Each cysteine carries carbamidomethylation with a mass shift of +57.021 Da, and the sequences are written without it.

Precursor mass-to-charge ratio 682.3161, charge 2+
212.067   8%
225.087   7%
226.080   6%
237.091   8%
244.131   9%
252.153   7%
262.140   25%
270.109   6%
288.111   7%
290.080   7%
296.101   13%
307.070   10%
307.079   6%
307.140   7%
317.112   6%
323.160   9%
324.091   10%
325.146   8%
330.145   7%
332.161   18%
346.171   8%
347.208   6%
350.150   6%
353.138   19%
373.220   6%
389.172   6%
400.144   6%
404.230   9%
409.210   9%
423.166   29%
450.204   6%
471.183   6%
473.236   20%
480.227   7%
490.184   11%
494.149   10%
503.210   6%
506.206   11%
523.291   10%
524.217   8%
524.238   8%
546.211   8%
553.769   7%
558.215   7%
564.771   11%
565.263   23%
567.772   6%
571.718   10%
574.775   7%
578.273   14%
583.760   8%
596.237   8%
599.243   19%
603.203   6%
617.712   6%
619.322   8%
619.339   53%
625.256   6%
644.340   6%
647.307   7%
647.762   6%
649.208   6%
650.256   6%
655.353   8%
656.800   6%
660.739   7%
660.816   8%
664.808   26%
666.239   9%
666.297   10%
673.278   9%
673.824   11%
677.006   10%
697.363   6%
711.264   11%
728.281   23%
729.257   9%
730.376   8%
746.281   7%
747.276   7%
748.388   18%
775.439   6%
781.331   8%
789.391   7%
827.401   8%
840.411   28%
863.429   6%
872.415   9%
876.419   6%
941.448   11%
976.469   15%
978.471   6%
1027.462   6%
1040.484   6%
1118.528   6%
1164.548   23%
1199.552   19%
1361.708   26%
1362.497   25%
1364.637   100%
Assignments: 840.411 (y8) | 941.448 (y9 +T) | 423.166 (b3 +YCV) | 524.217 (b4 +T) | 506.206 (b4-H2O) | 650.256 (b6-H2O) | 296.101 (a2)
Interpretation: YCVTGSADYSIK - low, 60%
Measured neutral mass: 1362.618 Da
Apparently also in the isolation window: EASTNNEPLFDK/2 at m/z 682.82, with 262.140 (y2) | 409.210 (y3) | 503.210 (b5) | 748.388 (y6) | 976.469 (y8) | 1164.548 (y10)

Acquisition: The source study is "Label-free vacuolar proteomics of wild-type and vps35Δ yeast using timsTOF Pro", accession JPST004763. Species of origin: Saccharomyces cerevisiae. Vacuoles were isolated from wild-type and vps35 deletion Saccharomyces cerevisiae grown to stationary phase and analysed by label-free proteomics. The aim was to identify retromer cargoes that accumulate in vacuoles when the retromer subunit Vps35 is missing. The sample: strain: BY4741; material: isolated vacuoles; genotype: vps35 deletion; time: stationary phase. The enzyme used for digestion was trypsin. Acquisition was done on timsTOF Pro.